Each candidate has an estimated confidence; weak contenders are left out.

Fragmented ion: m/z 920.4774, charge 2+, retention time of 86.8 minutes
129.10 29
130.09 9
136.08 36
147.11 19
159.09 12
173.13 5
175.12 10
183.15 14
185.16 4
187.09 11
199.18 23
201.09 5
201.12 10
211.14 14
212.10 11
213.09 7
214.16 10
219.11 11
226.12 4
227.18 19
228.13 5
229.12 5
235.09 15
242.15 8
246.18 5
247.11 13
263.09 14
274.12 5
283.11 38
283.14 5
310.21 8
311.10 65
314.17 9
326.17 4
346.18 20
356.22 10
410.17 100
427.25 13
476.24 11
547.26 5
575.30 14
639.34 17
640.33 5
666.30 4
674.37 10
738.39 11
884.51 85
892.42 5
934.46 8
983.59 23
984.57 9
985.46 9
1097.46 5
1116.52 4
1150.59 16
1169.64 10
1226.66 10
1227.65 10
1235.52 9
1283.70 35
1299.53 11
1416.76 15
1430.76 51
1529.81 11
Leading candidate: M(+15.99)YVFGGWVPLVVDDVK, strong
Modified residues: oxidation on M1
Formula: C88H130N18O23S
Calculated monoisotopic mass: 1838.9277 Da
Cleavages seen: 11 of 15
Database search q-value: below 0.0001
Precursor neutral mass: 1838.940 Da
Residues whose order the peaks leave open: M1-Y2, G6-W7, P9-L10
Annotated peaks:
129.10 29 y1-H2O
130.09 9 y1-NH3
136.08 36 imm. Y
147.11 19 y1
159.09 12 imm. W
173.13 5 none
175.12 10 none
183.15 14 PL-CO internal
185.16 4 none
187.09 11 none
199.18 23 none
201.09 5 none
201.12 10 none
211.14 14 PL internal
212.10 11 none
213.09 7 none
214.16 10 none
219.11 11 none
226.12 4 none
227.18 19 none
228.13 5 none
229.12 5 none
235.09 15 none
242.15 8 none
246.18 5 y2
247.11 13 b2-CH4SO
263.09 14 none
274.12 5 none
283.11 38 a2
283.14 5 none
310.21 8 VPL internal
311.10 65 b2
314.17 9 VVD internal
326.17 4 none
346.18 20 b3-CH4SO
356.22 10 none
410.17 100 b3
427.25 13 LVVD internal
476.24 11 y4
547.26 5 none
575.30 14 y5
639.34 17 PLVVDD internal
640.33 5 none
666.30 4 none
674.37 10 y6
738.39 11 none
884.51 85 y8
892.42 5 none
934.46 8 none
983.59 23 y9
984.57 9 none
985.46 9 none
1097.46 5 none
1116.52 4 none
1150.59 16 none
1169.64 10 none
1226.66 10 y11
1227.65 10 none
1235.52 9 none
1283.70 35 y12
1299.53 11 none
1416.76 15 none
1430.76 51 y13
1529.81 11 none

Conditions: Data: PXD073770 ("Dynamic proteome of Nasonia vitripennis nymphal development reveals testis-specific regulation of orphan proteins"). Source species: Nasonia vitripennis. Proteolysis: trypsin. Acquired on Q Exactive HF.